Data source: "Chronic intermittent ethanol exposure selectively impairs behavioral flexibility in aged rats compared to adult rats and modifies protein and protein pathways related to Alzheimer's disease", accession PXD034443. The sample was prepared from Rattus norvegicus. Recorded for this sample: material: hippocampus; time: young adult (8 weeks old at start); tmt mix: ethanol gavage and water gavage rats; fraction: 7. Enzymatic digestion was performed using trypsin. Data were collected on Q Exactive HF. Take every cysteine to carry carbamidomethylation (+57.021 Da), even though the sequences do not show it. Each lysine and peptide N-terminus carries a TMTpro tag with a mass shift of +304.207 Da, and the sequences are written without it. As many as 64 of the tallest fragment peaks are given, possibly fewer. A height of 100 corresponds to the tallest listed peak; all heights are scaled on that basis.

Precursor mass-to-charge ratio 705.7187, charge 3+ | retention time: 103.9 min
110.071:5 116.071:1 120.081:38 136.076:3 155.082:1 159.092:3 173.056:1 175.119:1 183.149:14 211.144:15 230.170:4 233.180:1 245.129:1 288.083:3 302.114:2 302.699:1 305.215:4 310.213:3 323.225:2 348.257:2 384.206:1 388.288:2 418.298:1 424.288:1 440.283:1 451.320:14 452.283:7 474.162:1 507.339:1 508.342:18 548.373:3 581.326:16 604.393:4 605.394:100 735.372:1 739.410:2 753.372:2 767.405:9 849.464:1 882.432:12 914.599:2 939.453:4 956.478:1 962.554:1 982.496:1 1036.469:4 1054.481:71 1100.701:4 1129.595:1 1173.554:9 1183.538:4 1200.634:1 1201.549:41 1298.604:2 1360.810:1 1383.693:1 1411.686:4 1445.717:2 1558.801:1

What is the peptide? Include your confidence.
FEWDGDFPLVPGK, very high, 99%

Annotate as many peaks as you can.
120.081  Imm-F
155.082  internal PG
159.092  Imm-W
173.056  internal DG
183.149  internal PL-CO
211.144  internal PL
245.129  internal FP
288.083  internal DGD
302.114  internal WD
305.215  cleaved tag
310.213  internal PLV
424.288  a1+
451.320  y1+
452.283  b1+
474.162  internal WDGD
508.342  y2+
581.326  b2+
605.394  y3+
739.410  a3+
767.405  b3+
882.432  b4+
914.599  y6+
939.453  b5+
1036.469  b6-H2O+
1054.481  b6+
1173.554  a7+
1183.538  b7-H2O+
1201.549  b7+
1298.604  b8+
1383.693  a9+
1411.686  b9+

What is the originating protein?
Apoptosis-associated tyrosine kinase (Aatk, A0ABK0M0C0), residues 1294 to 1306.

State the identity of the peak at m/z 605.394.
Peak at m/z 605.394, assigned y3+: the last 3 residues (PGK), charge 1+.

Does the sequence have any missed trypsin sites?
No site was missed.

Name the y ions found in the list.
y1, y2, y3 and y6.